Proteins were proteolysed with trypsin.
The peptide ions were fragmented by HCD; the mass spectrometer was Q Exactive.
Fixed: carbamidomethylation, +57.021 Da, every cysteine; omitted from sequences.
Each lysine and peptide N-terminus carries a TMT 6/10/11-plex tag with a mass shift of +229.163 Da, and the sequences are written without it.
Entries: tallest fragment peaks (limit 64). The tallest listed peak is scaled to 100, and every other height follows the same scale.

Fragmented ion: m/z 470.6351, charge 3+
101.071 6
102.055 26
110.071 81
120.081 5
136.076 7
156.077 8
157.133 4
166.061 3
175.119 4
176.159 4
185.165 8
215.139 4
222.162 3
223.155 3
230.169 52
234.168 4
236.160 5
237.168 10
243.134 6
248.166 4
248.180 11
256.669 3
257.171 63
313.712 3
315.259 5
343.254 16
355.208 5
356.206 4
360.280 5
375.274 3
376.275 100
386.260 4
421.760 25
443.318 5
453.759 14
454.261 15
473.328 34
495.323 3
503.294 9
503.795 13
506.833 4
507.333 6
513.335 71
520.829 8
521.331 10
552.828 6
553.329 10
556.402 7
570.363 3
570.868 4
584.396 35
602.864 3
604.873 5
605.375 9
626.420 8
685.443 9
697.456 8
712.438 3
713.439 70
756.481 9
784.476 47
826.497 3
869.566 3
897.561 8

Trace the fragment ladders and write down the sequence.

The uncharged mass of the precursor at m/z 470.6351 (3+) is 1408.883 Da.

We read the y series from the C-terminus, starting from water plus a proton (19.018):
y1 376.275: +357.257 = K(+229.16)
y2 513.335: +137.060 = H
y3 626.420: +113.085 = L/I
y4 697.456: +71.036 = A
y5 826.497: +129.041 = E
From the final y ion to the full peptide (MH+): 583.39 = a stretch of undetermined residues

The b series is read from the N-terminus and starts from a proton (1.007):
b1 343.254: +342.247 = L/I with the terminal +229.16
b3 584.396: +241.142 = a gap that fits L/I + Q (order open)
b4 713.439: +129.043 = E
b5 784.476: +71.037 = A
b6 897.561: +113.085 = L/I
Step from the last b ion to MH+ less water: 494.32 = a gap that fits H + K(+229.16) (order open)

Putting the steps together: L[241.142]EALHK. This is not a full sequence. Any L could be I.

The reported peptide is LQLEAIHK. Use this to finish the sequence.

QL accounts for the 241.142 gap (calc. 241.143).
Total: 1408.881 Da calculated, 1408.883 Da from the precursor.

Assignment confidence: confident
Fragment assignments: {"y1": 376.275, "y2": 513.335, "y2^2": 257.171, "y3": 626.420, "y3^2": 313.712, "y4": 697.456, "y5": 826.497, "b1": 343.254, "b3": 584.396, "b4": 713.439, "b5": 784.476, "b6": 897.561, "y2-H2O": 495.323, "a1": 315.259, "a2": 443.318, "a3": 556.402, "a4": 685.443, "a5": 756.481, "a6": 869.566, "internal-LE-CO": 215.139, "internal-LE": 243.134, "imm. Q": 101.071, "imm. E": 102.055, "imm. H": 110.071, "tag ion": 230.169}